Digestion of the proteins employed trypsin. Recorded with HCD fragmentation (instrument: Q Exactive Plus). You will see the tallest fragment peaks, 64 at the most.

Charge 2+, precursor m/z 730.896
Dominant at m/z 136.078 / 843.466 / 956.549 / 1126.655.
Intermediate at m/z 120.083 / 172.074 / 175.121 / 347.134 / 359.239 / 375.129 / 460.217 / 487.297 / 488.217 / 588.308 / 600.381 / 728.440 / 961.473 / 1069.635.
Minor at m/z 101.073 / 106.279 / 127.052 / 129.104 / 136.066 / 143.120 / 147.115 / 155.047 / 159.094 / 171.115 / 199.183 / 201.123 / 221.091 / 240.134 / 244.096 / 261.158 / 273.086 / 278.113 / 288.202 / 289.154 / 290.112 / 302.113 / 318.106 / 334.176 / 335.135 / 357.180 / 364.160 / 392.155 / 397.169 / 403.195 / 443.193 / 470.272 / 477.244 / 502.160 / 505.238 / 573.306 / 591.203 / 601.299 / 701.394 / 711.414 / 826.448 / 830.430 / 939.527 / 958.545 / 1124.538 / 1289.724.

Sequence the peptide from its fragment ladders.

Precursor neutral mass is 1459.777 Da (m/z 730.896, charge state 2+).

y series, C-terminal residue first, counted from water plus a proton (19.018):
y2 288.202: +269.184 = perhaps L/I + R (order unknown)
y3 359.239: +71.037 = A
y4 487.297: +128.058 = Q
y5 600.381: +113.084 = L/I
y6 728.440: +128.059 = Q
y7 843.466: +115.026 = D
y8 956.549: +113.083 = L/I
y9 1069.635: +113.086 = L/I
y10 1126.655: +57.020 = G
y11 1289.724: +163.069 = Y
Subtracting the last y ion from MH+: 171.06 = perhaps G + N (order unknown)

Beginning at a proton (1.007), read the b ions from the N-terminus:
b2 172.074: +171.067 = perhaps G + N (order unknown)
b3 335.135: +163.061 = Y
b4 392.155: +57.020 = G
b5 505.238: +113.083 = L/I

Together the steps give [171.067 Da]YGLLDQLQA[269.184 Da], with each open stretch written as its mass. Leu and Ile weigh the same, so both are written L.

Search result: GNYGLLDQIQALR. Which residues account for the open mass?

171.067 Da is GN, whose residues add up to 171.064.
269.184 Da is LR, whose residues add up to 269.185.
Peptide mass: 1459.778 Da (calculated).

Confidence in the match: 99%
Fragment assignments:
y(2) 288.20
y(3) 359.24
y(4) 487.30
y(5) 600.38
y(6) 728.44
y(7) 843.47
y(8) 956.55
y(9) 1069.64
y(10) 1126.66
y(11) 1289.72
b(2) 172.07
b(3) 335.14
b(4) 392.16
b(5) 505.24
y(4)-17 470.27
y(6)-17 711.41
y(8)-17 939.53
b(2)-17 155.05
b(3)-17 318.11
b(4)-17 375.13
b(5)-17 488.22
b(6)-17 601.30
a(4) 364.16
a(5) 477.24
internal YG 221.09
internal NY 278.11
internal YGL 334.18
imm(Y) 136.08